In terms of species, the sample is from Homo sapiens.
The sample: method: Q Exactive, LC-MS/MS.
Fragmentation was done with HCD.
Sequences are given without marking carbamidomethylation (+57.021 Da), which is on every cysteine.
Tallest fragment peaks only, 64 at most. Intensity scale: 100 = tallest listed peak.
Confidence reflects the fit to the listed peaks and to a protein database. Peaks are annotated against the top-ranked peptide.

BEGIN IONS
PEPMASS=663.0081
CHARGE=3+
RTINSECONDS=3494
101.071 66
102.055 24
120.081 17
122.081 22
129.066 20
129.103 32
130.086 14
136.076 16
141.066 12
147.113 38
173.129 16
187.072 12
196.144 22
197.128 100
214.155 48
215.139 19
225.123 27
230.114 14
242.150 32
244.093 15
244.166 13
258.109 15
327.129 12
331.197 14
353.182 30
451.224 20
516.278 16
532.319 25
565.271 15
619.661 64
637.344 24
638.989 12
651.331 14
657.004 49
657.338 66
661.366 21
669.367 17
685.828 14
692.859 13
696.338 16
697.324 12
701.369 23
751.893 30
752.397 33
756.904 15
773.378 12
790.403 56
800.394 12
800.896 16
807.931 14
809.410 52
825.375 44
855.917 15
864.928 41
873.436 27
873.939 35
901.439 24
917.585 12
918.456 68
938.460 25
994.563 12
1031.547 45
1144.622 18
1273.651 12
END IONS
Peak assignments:
147.113: y1
532.319: y4
661.366: y5
790.403: y6
918.456: y7
1031.547: y8
516.278: y8++
1144.622: y9
637.344: y10++
701.369: y11++
751.893: y12++
809.410: y13++
873.436: y14++
242.150: b2
129.103: y1-H2O
130.086: y1-NH3
773.378: y6-NH3
901.439: y7-NH3
451.224: y7-NH3++
692.859: y11-NH3++
800.394: y13-H2O++
800.896: y13-NH3++
864.928: y14-NH3++
225.123: b2-NH3
353.182: b3-NH3
696.338: b6-H2O
697.324: b6-NH3
825.375: b7-H2O
938.460: b8-H2O
101.071: a1
214.155: a2
657.004: p-H2O+++
657.338: p-NH3+++
230.114: internal-TQ
244.093: internal-QD
258.109: internal-QE
102.055: imm E
752.397: y12++ M+1
873.939: y14++ M+1
Sequence: QLQDTQELLQEETRQK
Est. probability: 99%
Theoretical neutral mass: 1986.0018 Da
Bond coverage: 12 of 15
Observed mass: 1986.002 Da